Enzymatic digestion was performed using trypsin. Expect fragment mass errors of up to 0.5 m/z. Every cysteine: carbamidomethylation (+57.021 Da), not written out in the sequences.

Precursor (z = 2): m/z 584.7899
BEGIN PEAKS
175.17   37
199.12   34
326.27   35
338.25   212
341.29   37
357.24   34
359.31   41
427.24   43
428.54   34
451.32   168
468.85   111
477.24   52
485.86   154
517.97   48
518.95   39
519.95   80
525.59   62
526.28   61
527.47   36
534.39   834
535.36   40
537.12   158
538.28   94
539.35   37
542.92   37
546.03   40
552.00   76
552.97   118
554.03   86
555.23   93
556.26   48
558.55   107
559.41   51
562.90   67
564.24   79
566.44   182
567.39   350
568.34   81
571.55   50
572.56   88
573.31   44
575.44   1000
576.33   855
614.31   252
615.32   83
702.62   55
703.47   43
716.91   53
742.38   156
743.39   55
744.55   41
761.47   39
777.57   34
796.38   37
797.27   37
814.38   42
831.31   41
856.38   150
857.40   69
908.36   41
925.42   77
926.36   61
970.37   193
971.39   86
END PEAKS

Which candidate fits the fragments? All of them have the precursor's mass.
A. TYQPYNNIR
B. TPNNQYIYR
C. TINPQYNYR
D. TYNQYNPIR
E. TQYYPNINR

B: TPNNQYIYR. How many b and y ions match? 2 for A, 14 for B, 9 for C, 2 for D and 3 for E.

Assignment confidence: almost certain
Assignments: parent-H2O²⁺ = 575.44; y8²⁺ = 534.39; y4 = 614.31; y2 = 338.25; y7 = 970.37; y3 = 451.32; y5 = 742.38; y7²⁺ = 485.86; y6 = 856.38; b5 = 555.23; y7 M+1 = 971.39; y4 M+1 = 615.32; y6 M+1 = 857.40; y5 M+1 = 743.39; b4 = 427.24; b7-NH3 = 814.38; b7 = 831.31; y1 = 175.17; b2 = 199.12